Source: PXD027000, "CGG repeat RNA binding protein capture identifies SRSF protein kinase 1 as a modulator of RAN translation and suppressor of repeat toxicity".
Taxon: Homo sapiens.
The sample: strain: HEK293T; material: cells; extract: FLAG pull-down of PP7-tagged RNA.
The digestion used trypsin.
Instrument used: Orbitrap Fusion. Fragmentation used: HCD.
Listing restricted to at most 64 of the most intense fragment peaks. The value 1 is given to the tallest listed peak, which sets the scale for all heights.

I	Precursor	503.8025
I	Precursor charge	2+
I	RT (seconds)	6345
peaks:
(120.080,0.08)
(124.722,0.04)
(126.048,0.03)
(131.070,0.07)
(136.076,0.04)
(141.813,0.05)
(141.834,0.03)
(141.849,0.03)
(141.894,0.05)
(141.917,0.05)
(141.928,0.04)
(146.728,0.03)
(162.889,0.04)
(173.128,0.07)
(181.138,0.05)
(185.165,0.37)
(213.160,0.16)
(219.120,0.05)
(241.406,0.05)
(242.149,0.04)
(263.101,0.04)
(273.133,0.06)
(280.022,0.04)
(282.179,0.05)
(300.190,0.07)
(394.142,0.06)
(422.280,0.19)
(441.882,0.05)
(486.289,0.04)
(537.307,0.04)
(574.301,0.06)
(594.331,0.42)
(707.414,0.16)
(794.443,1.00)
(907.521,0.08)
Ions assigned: y1 = 181.138; y4 = 422.280; y5 = 537.307; y6 = 594.331; y7 = 707.414; y8 = 794.443; y9 = 907.521; b2 = 213.160; b3 = 300.190; b3-H2O = 282.179; a2 = 185.165; GIA internal = 242.149
Proposed sequence: VLSIGDGIAR[+6.0201] 99%
PTMs: a heavy SILAC label on R10
Calculated mass: 1005.5914 Da
Bonds covered: 7 of 9
Protein: ATP synthase F(1) complex subunit alpha, mitochondrial (ATP5F1A, P25705)
Neutral mass: 1005.590 Da
Residues whose order the peaks leave open: G7-A9